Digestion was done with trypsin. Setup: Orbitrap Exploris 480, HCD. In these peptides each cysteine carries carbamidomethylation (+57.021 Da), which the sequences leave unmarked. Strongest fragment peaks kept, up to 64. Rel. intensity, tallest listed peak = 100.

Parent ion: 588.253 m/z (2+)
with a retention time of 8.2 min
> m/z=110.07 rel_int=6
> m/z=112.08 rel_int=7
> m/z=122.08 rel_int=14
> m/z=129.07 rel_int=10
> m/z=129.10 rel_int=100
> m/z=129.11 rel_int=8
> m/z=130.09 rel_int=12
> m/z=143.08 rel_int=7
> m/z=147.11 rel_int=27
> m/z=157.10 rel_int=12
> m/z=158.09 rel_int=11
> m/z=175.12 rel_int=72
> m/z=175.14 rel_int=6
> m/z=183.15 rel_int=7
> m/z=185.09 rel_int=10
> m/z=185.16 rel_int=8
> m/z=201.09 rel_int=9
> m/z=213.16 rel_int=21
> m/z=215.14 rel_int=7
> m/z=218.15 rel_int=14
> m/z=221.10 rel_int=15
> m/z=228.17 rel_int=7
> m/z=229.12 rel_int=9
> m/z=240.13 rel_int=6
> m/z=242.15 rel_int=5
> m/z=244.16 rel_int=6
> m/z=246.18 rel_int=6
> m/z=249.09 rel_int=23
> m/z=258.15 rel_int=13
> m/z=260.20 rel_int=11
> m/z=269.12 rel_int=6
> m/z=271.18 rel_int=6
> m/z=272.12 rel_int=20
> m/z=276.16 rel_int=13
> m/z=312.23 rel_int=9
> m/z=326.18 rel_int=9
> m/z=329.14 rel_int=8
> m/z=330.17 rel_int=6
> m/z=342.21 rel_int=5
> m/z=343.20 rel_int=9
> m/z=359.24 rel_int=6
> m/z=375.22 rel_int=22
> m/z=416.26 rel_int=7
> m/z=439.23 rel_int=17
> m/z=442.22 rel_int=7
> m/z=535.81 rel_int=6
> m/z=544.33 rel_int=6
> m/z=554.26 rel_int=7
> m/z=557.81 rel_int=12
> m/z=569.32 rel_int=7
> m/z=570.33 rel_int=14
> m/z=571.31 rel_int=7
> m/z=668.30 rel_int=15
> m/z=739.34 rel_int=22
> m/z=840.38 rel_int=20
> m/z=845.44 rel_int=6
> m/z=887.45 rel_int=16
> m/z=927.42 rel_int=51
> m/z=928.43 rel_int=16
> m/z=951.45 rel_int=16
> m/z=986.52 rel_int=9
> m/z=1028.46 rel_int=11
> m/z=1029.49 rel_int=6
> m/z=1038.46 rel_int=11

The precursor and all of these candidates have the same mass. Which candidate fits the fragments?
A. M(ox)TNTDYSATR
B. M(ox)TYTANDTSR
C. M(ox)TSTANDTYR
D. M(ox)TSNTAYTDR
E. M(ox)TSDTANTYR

It's C: M(ox)TSTANDTYR.

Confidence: 99%
Identified fragments:
mz,ion
175.12,y1
439.23,y3
554.26,y4
668.30,y5
739.34,y6
840.38,y7
927.42,y8
1028.46,y9
249.09,b2
158.09,y1-17
185.09,b2-64
272.12,b3-64
221.10,a2
129.11,imm. R